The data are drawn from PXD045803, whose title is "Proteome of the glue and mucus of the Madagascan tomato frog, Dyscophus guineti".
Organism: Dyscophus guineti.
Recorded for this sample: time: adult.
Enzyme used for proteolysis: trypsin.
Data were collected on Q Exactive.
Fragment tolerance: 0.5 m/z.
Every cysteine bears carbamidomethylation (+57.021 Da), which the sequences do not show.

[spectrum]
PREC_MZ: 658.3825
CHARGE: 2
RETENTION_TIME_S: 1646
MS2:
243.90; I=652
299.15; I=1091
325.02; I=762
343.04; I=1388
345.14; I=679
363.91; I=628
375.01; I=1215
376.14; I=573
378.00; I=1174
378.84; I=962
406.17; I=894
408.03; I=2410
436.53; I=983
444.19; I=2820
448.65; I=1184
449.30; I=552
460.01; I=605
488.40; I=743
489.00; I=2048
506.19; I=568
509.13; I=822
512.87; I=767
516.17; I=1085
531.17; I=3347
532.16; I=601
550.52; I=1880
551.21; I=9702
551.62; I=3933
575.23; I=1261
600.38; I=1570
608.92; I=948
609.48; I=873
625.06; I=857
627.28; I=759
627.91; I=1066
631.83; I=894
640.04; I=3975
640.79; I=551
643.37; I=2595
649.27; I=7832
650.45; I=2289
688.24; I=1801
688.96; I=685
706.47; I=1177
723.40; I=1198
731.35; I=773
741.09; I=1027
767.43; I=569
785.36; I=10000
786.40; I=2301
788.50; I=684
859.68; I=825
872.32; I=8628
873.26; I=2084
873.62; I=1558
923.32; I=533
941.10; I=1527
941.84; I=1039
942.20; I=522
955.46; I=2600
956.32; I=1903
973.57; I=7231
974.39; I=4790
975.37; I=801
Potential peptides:
1. VDKTSPLSLISR, 50%
2. VDKTSPLSIISR, 50%
These differ only by I and L, which have the same mass.
Observed mass: 1314.750 Da
Matched peaks, taking the likeliest candidate:
243.90	y2-H2O+
325.02	b3-H2O+
343.04	b3+
375.01	y3+
444.19	b4+
488.40	y4+
531.17	b5+
532.16	b5+ 13C
551.21	y10++
575.23	y5+
608.92	y11++
649.27	parent-H2O++
688.24	y6+
723.40	b7-H2O+
767.43	y7-H2O+
785.36	y7+
786.40	y7+ 13C
872.32	y8+
873.26	y8+ 13C
923.32	b9-H2O+
955.46	y9-H2O+
956.32	y9-H2O+ 13C
973.57	y9+
974.39	y9+ 13C